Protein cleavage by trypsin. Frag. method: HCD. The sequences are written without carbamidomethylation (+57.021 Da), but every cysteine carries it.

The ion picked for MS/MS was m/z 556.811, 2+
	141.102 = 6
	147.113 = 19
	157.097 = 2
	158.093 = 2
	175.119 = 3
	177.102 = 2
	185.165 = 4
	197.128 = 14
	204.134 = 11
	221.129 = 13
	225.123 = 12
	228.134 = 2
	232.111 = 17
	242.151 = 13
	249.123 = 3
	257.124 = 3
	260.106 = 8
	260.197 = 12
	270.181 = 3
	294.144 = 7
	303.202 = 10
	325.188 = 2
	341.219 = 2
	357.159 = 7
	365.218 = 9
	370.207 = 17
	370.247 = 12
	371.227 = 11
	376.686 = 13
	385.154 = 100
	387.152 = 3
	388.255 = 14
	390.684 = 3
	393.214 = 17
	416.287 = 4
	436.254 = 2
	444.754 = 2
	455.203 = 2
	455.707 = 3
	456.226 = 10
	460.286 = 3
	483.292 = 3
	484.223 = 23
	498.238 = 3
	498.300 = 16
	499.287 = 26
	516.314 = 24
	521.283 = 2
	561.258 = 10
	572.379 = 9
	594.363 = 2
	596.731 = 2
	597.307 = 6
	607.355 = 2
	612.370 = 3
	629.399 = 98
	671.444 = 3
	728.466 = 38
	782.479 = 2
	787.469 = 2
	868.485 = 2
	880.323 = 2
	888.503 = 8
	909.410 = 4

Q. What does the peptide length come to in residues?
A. A total of 9 residues.

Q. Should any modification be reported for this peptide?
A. Yes. Reportable: cyclisation to pyroglutamate on the N-terminus.

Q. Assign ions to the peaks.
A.
147.113 y1
197.128 a2
225.123 b2
232.111 int(CV-CO)
242.151 int(LQ)
257.124 int(QQ)
260.106 int(CV)
260.197 y2
341.219 int(VLQ)
357.159 a3
370.207 int(LQQ)
370.247 y3-H2O
371.227 y3-NH3
385.154 b3
388.255 y3
444.754 y7++
456.226 a4
483.292 int(LQQL)
484.223 b4
498.300 y4-H2O
499.287 y4-NH3
516.314 y4
597.307 b5
612.370 y5-NH3
629.399 y5
728.466 y6
888.503 y7

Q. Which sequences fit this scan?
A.
1) (-17.03)-QLCVLQQLK (99%)

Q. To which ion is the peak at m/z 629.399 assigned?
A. Identity of m/z 629.399: y5 - the last 5 residues (LQQLK), charge 1+.

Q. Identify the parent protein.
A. Centromere protein F (CENPF, P49454), residues 2317 to 2325.